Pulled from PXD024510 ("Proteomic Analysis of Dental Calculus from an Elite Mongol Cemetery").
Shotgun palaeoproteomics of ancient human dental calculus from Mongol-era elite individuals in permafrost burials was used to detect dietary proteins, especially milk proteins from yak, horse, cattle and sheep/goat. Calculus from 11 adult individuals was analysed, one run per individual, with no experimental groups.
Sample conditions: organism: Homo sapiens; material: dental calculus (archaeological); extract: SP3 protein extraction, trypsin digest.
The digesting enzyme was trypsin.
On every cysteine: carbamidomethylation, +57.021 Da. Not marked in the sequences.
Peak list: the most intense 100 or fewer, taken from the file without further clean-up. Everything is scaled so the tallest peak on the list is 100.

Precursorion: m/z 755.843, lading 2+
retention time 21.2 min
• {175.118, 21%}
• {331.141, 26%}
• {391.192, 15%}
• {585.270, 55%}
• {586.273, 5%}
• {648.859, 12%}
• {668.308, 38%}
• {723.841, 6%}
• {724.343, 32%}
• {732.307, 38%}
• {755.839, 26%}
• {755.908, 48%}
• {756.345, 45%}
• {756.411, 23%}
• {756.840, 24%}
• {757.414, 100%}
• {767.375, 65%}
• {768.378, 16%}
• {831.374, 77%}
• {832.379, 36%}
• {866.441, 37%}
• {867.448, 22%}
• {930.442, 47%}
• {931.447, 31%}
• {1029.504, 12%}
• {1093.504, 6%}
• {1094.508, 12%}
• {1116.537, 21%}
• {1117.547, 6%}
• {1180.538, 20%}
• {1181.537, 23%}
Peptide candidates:
#1 LGCSYVVM[Oxidation]GHSER (prob. 99%)
Calculated monoisotopic mass: 1509.6704 Da; Order not fixed by the main ion series: L1-C3, G9-H10, S11-E12
Marked peaks: 175.118 y1, 331.141 b3, 391.192 y3, 585.270 y5, 586.273 y5 isotope, 668.308 y6-64, 723.841 prec-64^2, 732.307 y6, 755.839 prec^2, 756.345 prec^2 isotope, 767.375 y7-64, 768.378 y7-64 isotope, 831.374 y7, 832.379 y7 isotope, 866.441 y8-64, 867.448 y8-64 isotope, 930.442 y8, 931.447 y8 isotope, 1029.504 y9-64, 1093.504 y9, 1116.537 y10-64, 1117.547 y10-64 isotope, 1180.538 y10, 1181.537 y10 isotope